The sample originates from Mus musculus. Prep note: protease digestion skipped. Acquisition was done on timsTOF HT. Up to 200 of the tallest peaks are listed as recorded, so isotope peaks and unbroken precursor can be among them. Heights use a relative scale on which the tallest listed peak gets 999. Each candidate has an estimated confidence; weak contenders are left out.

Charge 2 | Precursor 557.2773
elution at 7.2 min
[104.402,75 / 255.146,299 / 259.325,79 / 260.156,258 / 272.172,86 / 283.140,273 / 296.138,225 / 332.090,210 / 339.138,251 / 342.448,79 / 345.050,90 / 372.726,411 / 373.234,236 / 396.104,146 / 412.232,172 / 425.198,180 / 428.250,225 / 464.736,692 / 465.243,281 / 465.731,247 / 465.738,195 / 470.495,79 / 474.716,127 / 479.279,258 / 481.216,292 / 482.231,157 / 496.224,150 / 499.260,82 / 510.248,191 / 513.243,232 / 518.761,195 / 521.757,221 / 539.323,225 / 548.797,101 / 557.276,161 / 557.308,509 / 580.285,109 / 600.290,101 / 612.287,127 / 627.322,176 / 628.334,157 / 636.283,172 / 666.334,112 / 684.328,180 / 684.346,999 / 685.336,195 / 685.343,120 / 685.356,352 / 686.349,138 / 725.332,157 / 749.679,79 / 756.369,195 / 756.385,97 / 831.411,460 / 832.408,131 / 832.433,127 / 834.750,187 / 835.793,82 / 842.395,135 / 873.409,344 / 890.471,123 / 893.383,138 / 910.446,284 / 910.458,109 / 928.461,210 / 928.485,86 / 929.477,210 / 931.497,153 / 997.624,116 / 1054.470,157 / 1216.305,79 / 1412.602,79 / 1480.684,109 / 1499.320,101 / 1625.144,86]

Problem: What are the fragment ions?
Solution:
a3 255.146
b3 283.140
ASH internal 296.138
y4 412.232
y10^2 464.736
y5-17 482.231
y5 499.260
y11-17^2 513.243
y11^2 521.757
p^2 557.276
y7 627.322
y8-18 666.334
y8 684.346
y8 13C 685.343
y9 831.411
y9 13C 832.408
b10-17 893.383
y10-18 910.458
y10 928.461

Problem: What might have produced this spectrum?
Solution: ANPFGGASHAKG 99%

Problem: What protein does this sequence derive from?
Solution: Small ribosomal subunit protein uS12 (Rps23, P62267), residues 38 to 49.

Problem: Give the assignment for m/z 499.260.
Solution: m/z 499.260 is labelled y5, which refers to the last 5 residues (SHAKG), charge 1+.

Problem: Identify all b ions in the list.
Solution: b3.